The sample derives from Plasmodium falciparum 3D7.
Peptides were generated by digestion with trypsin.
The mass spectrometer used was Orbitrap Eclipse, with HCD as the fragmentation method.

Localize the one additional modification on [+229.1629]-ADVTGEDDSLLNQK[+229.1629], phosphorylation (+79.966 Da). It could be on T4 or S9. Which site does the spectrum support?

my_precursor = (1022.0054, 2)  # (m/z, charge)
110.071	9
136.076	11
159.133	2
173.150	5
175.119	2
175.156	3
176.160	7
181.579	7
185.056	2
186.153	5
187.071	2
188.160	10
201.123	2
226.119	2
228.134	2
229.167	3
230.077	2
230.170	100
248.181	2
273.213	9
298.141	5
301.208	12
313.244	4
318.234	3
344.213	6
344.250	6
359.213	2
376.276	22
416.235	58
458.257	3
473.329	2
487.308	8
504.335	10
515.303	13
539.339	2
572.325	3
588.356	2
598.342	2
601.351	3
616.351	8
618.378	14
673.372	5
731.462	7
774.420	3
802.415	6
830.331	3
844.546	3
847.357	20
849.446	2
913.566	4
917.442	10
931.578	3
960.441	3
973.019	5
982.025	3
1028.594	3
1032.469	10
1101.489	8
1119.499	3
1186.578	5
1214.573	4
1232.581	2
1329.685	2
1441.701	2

The site is S9, and the peptide is written [+229.1629]-ADVTGEDDS[+79.9663]LLNQK[+229.1629]. With the modification on S9 there is a fit to b4 at 616.351, b7 at 917.442 and b8 at 1032.469; with it on T4 there is not.

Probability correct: 99%
Peak labels:
376.276,y1
504.335,y2
618.378,y3
731.462,y4
844.546,y5
301.208,b1
416.235,b2
515.303,b3
616.351,b4
673.372,b5
802.415,b6
917.442,b7
1032.469,b8
601.351,y3-NH3
913.566,y6-H3PO4
1028.594,y7-H3PO4
1329.685,y10-H3PO4
598.342,b4-H2O
1101.489,b9-H3PO4
1214.573,b10-H3PO4
1441.701,b12-H3PO4
273.213,a1
487.308,a3
588.356,a4
774.420,a6
973.019,prec-H3PO4++
187.071,int GE
201.123,int VT
228.134,int LN
230.170,intact tag